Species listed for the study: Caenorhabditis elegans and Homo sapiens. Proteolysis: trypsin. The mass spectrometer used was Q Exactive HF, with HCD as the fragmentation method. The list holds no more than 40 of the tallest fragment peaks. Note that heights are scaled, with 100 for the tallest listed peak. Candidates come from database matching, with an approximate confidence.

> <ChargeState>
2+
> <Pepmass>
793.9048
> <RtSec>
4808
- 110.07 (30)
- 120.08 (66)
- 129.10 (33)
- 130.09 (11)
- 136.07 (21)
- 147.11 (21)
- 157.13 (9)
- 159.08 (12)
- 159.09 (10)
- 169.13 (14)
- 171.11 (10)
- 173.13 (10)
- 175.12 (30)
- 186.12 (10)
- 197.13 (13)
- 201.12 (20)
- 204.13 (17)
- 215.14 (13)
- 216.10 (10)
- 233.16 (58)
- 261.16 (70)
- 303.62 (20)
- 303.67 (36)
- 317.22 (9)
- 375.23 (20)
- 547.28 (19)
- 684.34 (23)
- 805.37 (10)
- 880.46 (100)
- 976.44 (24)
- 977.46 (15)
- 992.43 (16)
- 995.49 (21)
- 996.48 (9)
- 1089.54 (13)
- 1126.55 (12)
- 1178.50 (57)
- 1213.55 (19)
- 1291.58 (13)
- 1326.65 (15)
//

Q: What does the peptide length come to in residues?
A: Its length is 14 residues.

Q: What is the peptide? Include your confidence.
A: LFLSMDPVHGDISR
Confidence: 0.99
Other contenders: none close

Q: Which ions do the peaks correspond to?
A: 110.07 -> immonium H, 120.08 -> immonium F, 169.13 -> internal PV-CO, 173.13 -> internal LS-CO, 175.12 -> y1, 197.13 -> internal PV, 201.12 -> internal LS, 233.16 -> a2, 261.16 -> b2, 375.23 -> y3, 547.28 -> y5, 684.34 -> y6, 880.46 -> y8, 977.46 -> y9-H2O, 995.49 -> y9, 1126.55 -> y10, 1213.55 -> y11, 1326.65 -> y12

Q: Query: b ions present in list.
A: b2.

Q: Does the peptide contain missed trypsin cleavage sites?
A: Zero missed sites.

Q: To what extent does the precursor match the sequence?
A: +1.8 ppm, based on a calculated m/z of 793.9034.